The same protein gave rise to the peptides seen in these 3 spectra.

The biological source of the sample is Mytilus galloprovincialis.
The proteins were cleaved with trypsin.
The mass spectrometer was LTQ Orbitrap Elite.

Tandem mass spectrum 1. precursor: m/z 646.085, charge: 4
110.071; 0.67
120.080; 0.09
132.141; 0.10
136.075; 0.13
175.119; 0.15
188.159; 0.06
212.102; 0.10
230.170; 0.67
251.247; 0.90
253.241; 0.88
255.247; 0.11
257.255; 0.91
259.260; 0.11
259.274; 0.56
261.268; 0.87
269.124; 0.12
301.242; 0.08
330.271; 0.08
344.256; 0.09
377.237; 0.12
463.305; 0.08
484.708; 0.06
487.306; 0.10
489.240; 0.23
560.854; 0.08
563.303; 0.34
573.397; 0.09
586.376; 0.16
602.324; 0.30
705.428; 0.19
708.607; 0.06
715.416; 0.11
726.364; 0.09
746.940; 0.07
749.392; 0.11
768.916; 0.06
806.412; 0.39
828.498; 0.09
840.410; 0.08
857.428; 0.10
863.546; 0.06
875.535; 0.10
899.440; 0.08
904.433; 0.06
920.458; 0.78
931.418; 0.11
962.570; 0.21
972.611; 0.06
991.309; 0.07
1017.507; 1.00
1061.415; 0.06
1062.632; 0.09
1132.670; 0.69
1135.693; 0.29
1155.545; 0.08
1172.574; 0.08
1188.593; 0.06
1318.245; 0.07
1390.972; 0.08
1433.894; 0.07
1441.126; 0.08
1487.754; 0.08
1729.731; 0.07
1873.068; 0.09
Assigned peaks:
- 110.07: imm H
- 120.08: imm F
- 136.08: imm Y
- 175.12: y1
- 230.17: cleaved tag
- 269.12: int(PNG)
- 377.24: b1
- 489.24: y4
- 563.30: b3
- 602.32: y5
- 726.36: b4
- 749.39: y6
- 806.41: y7
- 840.41: b5
- 920.46: y8
- 1017.51: y9
Top hit: (tmt)-FADYNK(tmt)ETHPNGFLANER 0.99

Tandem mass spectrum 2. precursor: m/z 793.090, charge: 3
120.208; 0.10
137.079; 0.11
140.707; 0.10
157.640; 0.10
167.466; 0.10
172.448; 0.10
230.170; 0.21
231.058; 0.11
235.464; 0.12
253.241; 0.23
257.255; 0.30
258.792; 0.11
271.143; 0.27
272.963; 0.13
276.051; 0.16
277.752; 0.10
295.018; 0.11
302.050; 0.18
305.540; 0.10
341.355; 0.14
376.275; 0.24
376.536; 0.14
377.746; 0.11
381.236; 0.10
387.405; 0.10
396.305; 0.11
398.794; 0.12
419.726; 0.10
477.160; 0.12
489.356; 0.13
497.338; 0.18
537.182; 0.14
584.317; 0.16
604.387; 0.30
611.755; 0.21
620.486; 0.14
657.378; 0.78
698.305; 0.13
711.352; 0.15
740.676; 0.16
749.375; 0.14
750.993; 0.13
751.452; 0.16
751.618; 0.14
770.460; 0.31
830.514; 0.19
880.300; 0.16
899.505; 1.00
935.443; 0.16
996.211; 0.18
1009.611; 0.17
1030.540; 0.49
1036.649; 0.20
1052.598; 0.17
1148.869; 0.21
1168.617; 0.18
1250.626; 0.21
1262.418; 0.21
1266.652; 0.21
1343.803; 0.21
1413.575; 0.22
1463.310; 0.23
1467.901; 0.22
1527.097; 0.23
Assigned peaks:
- 230.17: cleaved tag
- 376.28: y1
- 489.36: y2
- 584.32: y8-NH3²⁺
- 604.39: y3
- 657.38: b4
- 751.45: y4
- 770.46: b5
- 899.51: b6
- 1030.54: b7
- 1250.63: b9
Top hit: (tmt)-IAQDLEMYGVNYFDIK(tmt) 0.99

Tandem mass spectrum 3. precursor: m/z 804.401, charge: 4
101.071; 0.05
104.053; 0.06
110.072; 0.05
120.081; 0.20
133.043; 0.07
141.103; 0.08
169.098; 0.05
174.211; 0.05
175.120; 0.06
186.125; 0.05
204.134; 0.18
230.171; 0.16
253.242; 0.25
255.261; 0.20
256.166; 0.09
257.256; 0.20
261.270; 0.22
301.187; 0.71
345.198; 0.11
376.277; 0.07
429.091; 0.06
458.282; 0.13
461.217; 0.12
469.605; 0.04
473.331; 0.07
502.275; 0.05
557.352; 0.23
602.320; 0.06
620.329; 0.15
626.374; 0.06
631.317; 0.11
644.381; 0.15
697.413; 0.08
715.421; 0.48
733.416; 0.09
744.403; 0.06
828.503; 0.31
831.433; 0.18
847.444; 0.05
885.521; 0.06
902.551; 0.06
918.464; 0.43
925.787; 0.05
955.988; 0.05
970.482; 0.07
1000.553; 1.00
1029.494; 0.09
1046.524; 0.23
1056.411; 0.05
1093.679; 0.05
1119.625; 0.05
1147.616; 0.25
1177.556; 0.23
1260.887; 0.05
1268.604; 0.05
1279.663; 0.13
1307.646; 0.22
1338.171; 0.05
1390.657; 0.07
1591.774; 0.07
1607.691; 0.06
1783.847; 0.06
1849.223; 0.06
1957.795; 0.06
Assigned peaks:
- 101.07: imm Q
- 104.05: imm M
- 175.12: y1
- 230.17: cleaved tag
- 502.28: y4
- 602.32: b4-H2O
- 620.33: b4
- 631.32: y5
- 733.42: b5
- 744.40: y6
- 831.43: y7
- 847.44: b11²⁺
- 918.46: y8
- 1029.49: y9-NH3
- 1046.52: y9
- 1177.56: y10
Top hit: (tmt)-SMATLEEK(tmt)ESEMNVMQSSLEQAQR 0.99

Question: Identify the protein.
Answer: Radixin (MGAL_10B004859, A0A8B6D723).

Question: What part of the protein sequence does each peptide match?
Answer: FADYNKETHPNGFLANER (147-164), IAQDLEMYGVNYFDIK (207-222), SMATLEEKESEMNVMQSSLEQAQR (437-460).

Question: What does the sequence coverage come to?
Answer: 58/618 residues (9%).